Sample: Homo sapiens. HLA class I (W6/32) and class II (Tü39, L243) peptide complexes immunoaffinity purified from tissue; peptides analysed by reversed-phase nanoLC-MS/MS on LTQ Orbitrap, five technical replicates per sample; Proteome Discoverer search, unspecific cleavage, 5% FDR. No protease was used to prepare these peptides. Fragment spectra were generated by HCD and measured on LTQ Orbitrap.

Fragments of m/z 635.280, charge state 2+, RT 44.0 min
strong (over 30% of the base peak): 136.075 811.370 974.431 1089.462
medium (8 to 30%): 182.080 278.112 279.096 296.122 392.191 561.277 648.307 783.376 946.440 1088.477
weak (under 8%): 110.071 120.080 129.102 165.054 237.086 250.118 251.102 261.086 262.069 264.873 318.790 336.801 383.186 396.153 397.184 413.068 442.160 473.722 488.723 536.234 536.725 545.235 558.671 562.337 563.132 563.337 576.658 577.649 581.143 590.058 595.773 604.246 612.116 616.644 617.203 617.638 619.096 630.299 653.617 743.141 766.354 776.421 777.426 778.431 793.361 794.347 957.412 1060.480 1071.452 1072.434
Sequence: QRFESYYNY
P(correct): 99%
Modified residues: none
Formula: C59H76N14O18
Share of listed intensity explained: 67%
Bonds covered: 5 of 8
Neutral mass: 1268.545 Da
Residues whose order the peaks leave open: Q1-E4
Fragment ions:
m/z 120.080: Imm-F
m/z 136.075: Imm-Y
m/z 182.080: y1
m/z 251.102: SY internal
m/z 278.112: y2-H2O
m/z 279.096: y2-NH3
m/z 296.122: y2
m/z 397.184: b6-H2O++
m/z 442.160: y3-NH3
m/z 536.234: b8-NH3++
m/z 561.277: b4
m/z 630.299: b5-H2O
m/z 648.307: b5
m/z 783.376: a6
m/z 793.361: b6-H2O
m/z 794.347: b6-NH3
m/z 811.370: b6
m/z 946.440: a7
m/z 957.412: b7-NH3
m/z 974.431: b7
m/z 1060.480: a8
m/z 1071.452: b8-NH3
m/z 1088.477: b8